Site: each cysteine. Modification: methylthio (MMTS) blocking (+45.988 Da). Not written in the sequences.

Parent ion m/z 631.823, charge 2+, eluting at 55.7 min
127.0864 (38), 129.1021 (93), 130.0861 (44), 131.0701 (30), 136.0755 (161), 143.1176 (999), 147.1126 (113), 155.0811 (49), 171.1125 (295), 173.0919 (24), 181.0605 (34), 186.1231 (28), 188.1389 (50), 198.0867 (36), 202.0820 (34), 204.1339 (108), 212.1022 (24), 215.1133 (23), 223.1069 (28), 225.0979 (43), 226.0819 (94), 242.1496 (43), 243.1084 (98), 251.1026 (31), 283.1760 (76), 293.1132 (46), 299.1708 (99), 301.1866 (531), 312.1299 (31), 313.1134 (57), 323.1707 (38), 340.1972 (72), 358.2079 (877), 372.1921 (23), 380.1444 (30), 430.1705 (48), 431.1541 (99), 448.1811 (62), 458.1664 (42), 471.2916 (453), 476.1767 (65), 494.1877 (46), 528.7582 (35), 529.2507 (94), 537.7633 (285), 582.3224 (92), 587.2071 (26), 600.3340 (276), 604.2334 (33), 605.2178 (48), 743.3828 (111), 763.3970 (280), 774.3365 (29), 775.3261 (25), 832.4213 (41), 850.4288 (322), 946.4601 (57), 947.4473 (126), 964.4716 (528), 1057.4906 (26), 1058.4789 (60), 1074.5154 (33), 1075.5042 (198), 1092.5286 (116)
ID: GLQNSYELGPGK - secure
Chemical formula: C55H87N15O19; Monoisotopic mass: 1261.6303 Da; Explained intensity: 85%; Order taken from the database: G1-L2
Matched peaks: a2+ (143.1176) | y4+ (358.2079) | y3+ (301.1866) | y9+ (964.4716) | y5+ (471.2916) | y8+ (850.4288) | b2+ (171.1125) | y10-H2O++ (537.7633) | y7+ (763.3970) | y6+ (600.3340) | y10-NH3+ (1075.5042) | Y immonium (136.0755) | y9-NH3+ (947.4473) | y10+ (1092.5286) | y1+ (147.1126) | y2+ (204.1339) | b3+ (299.1708) | internal-QN (243.1084) | y1-H2O+ (129.1021) | y6-H2O+ (582.3224) | y3-H2O+ (283.1760) | y4-H2O+ (340.1972) | y9-H2O+ (946.4601) | internal-GP (155.0811) | internal-NSYE (494.1877) | internal-YE (293.1132) | y1-NH3+ (130.0861) | internal-LQ (242.1496) | y8-H2O+ (832.4213) | internal-GP-CO (127.0864) | internal-NS (202.0820) | y10-H2O+ (1074.5154) | internal-SY (251.1026) | internal-SYE (380.1444) | b7-H2O+ (774.3365) | internal-SY-CO (223.1069) | y2-H2O+ (186.1231) | b7-NH3+ (775.3261) | internal-GPG (212.1022) | internal-QN-CO (215.1133)

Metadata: Sample source (organism): Marchantia polymorpha. For digestion, trypsin was used. Precursors were fragmented using HCD; instrument: Orbitrap Exploris 480.